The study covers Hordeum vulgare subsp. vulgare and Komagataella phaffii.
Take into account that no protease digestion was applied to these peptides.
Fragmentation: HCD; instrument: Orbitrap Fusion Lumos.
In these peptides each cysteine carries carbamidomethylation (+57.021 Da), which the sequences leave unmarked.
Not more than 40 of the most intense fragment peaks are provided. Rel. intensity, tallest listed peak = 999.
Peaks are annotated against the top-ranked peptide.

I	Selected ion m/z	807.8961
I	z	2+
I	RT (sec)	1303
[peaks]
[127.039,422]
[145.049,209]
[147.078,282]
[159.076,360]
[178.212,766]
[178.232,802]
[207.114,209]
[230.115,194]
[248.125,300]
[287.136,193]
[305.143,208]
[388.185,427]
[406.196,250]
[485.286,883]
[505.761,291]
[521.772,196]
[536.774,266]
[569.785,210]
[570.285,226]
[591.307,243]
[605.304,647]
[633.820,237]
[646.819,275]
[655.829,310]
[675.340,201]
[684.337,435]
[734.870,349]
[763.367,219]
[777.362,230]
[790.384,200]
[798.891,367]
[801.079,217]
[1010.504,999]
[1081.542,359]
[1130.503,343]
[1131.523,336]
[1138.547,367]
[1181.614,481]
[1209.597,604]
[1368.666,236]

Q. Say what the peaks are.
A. 147.08 (y2 +GA); 248.13 (y3 +T); 305.14 (y4 +G); 406.20 (y5 +T); 1130.50 (y14); 485.29 (b4); 1010.50 (b10); 505.76 (b10^2); 1081.54 (b11 +A); 1138.55 (b12 +G); 569.79 (b12^2); 1209.60 (b13 +A); 605.30 (b13^2); 655.83 (b14^2 +T); 684.34 (b15^2 +G); 734.87 (b16^2 +T); 763.37 (b17^2 +G); 230.12 (y3-H2O); 287.14 (y4-H2O); 388.19 (y5-H2O); 646.82 (b14-H2O^2); 675.34 (b15-H2O^2); 798.89 (p-H2O^2); 159.08 (int TG); 570.29 (b12^2 isotope)

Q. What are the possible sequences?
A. ARKEPGQAGDAGATGTGA
Est. probability: 99%

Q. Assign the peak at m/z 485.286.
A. m/z 485.286 corresponds to b4, i.e. the first 4 residues (ARKE), charge 1+.

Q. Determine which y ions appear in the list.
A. y2, y3, y4, y5 and y14.

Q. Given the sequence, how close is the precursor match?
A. Computed m/z 807.8952, giving +1.2 ppm error.

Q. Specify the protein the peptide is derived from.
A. Predicted protein (F2CT65, Hordeum vulgare), residues 65 to 82.